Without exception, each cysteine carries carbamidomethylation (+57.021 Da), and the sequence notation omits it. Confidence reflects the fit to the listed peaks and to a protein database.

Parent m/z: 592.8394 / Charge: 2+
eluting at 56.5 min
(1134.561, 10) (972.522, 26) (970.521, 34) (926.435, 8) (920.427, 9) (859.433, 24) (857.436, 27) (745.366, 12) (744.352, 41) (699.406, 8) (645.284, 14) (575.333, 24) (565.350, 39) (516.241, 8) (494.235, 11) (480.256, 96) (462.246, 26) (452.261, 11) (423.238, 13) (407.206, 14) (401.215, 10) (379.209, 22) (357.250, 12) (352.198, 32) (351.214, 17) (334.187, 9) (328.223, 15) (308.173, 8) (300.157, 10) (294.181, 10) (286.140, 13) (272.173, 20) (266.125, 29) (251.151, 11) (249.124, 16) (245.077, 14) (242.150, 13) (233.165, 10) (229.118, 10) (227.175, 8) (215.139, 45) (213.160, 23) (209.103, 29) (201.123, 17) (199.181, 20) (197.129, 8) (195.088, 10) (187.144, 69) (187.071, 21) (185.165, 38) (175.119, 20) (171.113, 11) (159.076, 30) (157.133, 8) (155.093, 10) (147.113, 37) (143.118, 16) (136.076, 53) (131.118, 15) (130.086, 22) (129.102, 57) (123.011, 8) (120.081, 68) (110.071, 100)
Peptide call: VIICEVNPIK
ID confidence: 90%
Not ruled out: none close
Backbone bonds with an ion: 5 of 9; Order not shown by the fragments: V1-I2, E5-N7, P8-I9
Interpreted peaks: 129.102 = y1-H2O, 130.086 = y1-NH3, 147.113 = y1, 185.165 = a2, 213.160 = b2, 357.250 = y3, 699.406 = y6, 859.433 = y7, 972.522 = y8

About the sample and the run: The digestion used trypsin. The spectra come from Orbitrap Exploris 480, and fragmentation was by HCD.